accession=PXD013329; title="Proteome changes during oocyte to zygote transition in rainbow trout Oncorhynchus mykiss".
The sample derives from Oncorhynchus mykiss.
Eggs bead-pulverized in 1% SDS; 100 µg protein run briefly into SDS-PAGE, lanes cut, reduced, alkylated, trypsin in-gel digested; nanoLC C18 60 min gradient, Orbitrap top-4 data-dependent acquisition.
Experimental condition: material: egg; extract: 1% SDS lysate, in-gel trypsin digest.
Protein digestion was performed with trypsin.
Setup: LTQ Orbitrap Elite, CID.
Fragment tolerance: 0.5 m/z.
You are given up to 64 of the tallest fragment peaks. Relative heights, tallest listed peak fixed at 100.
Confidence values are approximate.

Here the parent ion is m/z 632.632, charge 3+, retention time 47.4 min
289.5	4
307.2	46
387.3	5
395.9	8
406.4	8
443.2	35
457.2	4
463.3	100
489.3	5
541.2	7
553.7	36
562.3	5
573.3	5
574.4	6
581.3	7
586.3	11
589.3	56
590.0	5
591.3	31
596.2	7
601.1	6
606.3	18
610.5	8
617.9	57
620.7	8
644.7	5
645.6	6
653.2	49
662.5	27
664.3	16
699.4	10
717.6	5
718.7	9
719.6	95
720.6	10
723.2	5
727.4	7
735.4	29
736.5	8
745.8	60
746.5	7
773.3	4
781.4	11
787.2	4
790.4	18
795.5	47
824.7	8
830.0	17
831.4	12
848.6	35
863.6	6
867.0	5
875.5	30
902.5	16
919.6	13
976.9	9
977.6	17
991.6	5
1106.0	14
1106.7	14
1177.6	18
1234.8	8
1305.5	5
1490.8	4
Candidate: TQNVYELQ(deam)EAGAQGVC(cam)K
Estimated confidence: firm
Next best: none close
Chemical formula: C79H126N22O30S
Backbone bonds with an ion: 13 of 16
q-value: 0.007
Measured neutral mass: 1894.874 Da
Assigned peaks:
289.5	4 [n/a]
307.2	46 [y2]
387.3	5 [n/a]
395.9	8 [y8++]
406.4	8 [y3]
443.2	35 [b4]
457.2	4 [n/a]
463.3	100 [y4]
489.3	5 [b8++]
541.2	7 [n/a]
553.7	36 [b9++]
562.3	5 [n/a]
573.3	5 [n/a]
574.4	6 [y5-NH3]
581.3	7 [y11++]
586.3	11 [n/a]
589.3	56 [b10++]
590.0	5 [n/a]
591.3	31 [y5]
596.2	7 [n/a]
601.1	6 [n/a]
606.3	18 [b5]
610.5	8 [n/a]
617.9	57 [b11++]
620.7	8 [n/a]
644.7	5 [n/a]
645.6	6 [n/a]
653.2	49 [b12++]
662.5	27 [y6]
664.3	16 [n/a]
699.4	10 [n/a]
717.6	5 [n/a]
718.7	9 [n/a]
719.6	95 [y7]
720.6	10 [y7 isotope]
723.2	5 [n/a]
727.4	7 [y13++]
735.4	29 [b6]
736.5	8 [b6 isotope]
745.8	60 [b14++]
746.5	7 [n/a]
773.3	4 [n/a]
781.4	11 [n/a]
787.2	4 [n/a]
790.4	18 [y8]
795.5	47 [b15++]
824.7	8 [n/a]
830.0	17 [n/a]
831.4	12 [b7-NH3]
848.6	35 [b7]
863.6	6 [n/a]
867.0	5 [n/a]
875.5	30 [b16++]
902.5	16 [y9-NH3]
919.6	13 [y9]
976.9	9 [n/a]
977.6	17 [b8]
991.6	5 [n/a]
1106.0	14 [n/a]
1106.7	14 [b9]
1177.6	18 [b10]
1234.8	8 [b11]
1305.5	5 [b12]
1490.8	4 [b14]